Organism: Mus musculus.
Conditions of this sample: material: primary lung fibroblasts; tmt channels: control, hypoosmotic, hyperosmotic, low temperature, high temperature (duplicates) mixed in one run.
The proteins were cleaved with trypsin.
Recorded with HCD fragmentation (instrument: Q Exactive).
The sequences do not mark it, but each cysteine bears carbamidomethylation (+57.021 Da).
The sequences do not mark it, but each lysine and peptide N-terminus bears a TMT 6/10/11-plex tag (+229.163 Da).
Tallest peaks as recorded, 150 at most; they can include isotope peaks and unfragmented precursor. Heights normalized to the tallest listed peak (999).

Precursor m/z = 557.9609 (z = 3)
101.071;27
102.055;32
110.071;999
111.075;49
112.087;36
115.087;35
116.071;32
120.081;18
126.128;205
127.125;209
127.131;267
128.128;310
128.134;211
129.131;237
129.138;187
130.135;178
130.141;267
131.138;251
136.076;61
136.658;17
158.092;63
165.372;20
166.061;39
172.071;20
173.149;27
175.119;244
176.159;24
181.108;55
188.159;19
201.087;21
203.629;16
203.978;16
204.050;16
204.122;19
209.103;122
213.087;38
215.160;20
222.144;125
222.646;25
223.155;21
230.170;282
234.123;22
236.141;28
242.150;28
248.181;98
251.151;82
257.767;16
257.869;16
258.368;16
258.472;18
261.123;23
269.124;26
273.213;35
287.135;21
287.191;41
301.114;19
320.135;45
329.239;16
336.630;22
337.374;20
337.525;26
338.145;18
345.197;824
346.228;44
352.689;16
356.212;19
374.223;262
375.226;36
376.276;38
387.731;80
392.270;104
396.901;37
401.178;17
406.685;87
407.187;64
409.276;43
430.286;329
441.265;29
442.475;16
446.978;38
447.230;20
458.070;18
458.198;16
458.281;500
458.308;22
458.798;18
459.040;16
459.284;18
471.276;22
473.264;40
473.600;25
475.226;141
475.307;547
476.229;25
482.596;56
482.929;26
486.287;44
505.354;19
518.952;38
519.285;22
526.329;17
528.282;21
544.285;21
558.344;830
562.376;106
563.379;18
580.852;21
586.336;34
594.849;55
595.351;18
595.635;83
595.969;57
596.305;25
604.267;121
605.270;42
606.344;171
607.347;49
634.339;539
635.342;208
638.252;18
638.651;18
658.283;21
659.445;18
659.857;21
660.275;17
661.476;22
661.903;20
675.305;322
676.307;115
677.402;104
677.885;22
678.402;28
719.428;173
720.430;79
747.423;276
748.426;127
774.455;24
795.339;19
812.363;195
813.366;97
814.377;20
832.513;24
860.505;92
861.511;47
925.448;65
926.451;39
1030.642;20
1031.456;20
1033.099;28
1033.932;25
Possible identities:
* GSPYIIHAEGNER, 0.99
Precursor mass error: +1.8 ppm
Backbone bonds with an ion: 10 of 12
Protein match: Malonate--CoA ligase ACSF3, mitochondrial (Acsf3, Q3URE1)
Residues: 396-408
Precursor neutral mass: 1670.861 Da
Stretches of unproven order: G10-E12
Explained peaks: y1 at 175.119 | y4 at 475.226 | y5 at 604.267 | y6 at 675.305 | y7 at 812.363 | y7++ at 406.685 | y8 at 925.448 | b1 at 287.191 | b2 at 374.223 | b3 at 471.276 | b4 at 634.339 | b5 at 747.423 | b6 at 860.505 | y1-NH3 at 158.092 | y2-NH3 at 287.135 | y3-NH3 at 401.178 | y4-NH3 at 458.198 | y6-NH3 at 658.283 | y7-NH3 at 795.339 | b2-H2O at 356.212 | a2 at 346.228 | a4 at 606.344 | a5 at 719.428 | a6 at 832.513 | int GN at 172.071 | int HA-CO at 181.108 | int AE at 201.087 | int HA at 209.103 | int IH-CO at 223.155 | int IH at 251.151 | int PY at 261.123 | int EGN at 301.114 | int HAE-H2O at 320.135 | int HAE at 338.145 | imm. E at 102.055 | imm. H at 110.071 | imm. R-NH3 at 112.087 | imm. Y at 136.076 | tag ion at 230.170 | tag reporter at 126.128 | tag reporter at 127.125 | tag reporter at 127.131 | tag reporter at 128.128 | tag reporter at 128.134 | tag reporter at 129.131 | tag reporter at 129.138 | tag reporter at 130.135 | tag reporter at 130.141 | tag reporter at 131.138 | imm. H isotope at 111.075 | b2 isotope at 375.226 | y7++ isotope at 407.187 | y4 isotope at 476.229 | y5 isotope at 605.270 | a4 isotope at 607.347 | b4 isotope at 635.342 | y6 isotope at 676.307 | a5 isotope at 720.430 | b5 isotope at 748.426 | y7 isotope at 813.366 | y7 2nd isotope at 814.377 | b6 isotope at 861.511 | y8 isotope at 926.451